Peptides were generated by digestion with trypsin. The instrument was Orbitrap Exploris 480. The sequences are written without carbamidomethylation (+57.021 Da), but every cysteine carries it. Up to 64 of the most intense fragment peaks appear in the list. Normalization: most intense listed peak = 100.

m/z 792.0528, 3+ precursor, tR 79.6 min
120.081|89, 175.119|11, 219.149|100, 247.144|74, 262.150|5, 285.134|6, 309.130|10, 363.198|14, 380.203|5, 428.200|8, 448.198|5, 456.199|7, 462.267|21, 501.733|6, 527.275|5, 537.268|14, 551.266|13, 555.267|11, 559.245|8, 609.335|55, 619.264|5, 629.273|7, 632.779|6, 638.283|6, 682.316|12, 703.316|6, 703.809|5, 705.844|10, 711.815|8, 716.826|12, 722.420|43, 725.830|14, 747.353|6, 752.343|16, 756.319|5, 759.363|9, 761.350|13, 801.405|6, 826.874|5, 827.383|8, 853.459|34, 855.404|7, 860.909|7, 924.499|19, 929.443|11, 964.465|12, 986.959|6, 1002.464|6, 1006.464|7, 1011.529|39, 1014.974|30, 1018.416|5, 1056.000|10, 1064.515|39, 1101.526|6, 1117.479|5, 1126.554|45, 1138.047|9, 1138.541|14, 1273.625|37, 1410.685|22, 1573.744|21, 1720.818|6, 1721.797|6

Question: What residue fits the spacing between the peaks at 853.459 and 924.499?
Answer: The step is 71.040; alanine (A) has residue mass 71.037 and matches it.

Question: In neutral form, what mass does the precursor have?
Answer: Neutral mass: 2373.137 Da; formula: (m/z − 1.00728) × 3.

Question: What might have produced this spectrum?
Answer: VFVGNHFYHFDSAMLFVTSR - 0.99

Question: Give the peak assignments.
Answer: y1 (175.119), y2 (262.150), y3 (363.198), y4 (462.267), y5 (609.335), y6 (722.420), y7 (853.459), y8 (924.499), y9 (1011.529), y10 (1126.554), y11 (1273.625), y12 (1410.685), y12^2 (705.844), y13 (1573.744), y14 (1720.818), y14^2 (860.909), y15^2 (929.443), y17^2 (1014.974), y18^2 (1064.515), y19^2 (1138.047), b2 (247.144), b7 (801.405), b8 (964.465), b9 (1101.526), b9^2 (551.266), b11^2 (682.316), b12^2 (725.830), b13^2 (761.350), b14^2 (826.874), y10-17^2 (555.267), y18-17^2 (1056.000), b12-18^2 (716.826), b13-18^2 (752.343), a2 (219.149), int(HF) (285.134), int(GNH) (309.130), int(HFY) (448.198), int(GNHF) (456.199), F immonium (120.081), b14^2 13C (827.383), y19^2 13C (1138.541)

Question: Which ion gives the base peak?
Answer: mz=219.149; ion=a2; description=the first 2 residues (VF), charge 1+, minus CO

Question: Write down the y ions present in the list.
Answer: y1, y2, y3, y4, y5, y6, y7, y8, y9, y10, y11, y12, y13, y14, y15, y17, y18 and y19.

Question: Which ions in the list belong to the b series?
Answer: b2, b7, b8, b9, b11, b12, b13 and b14.

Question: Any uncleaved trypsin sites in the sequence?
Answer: No site was missed.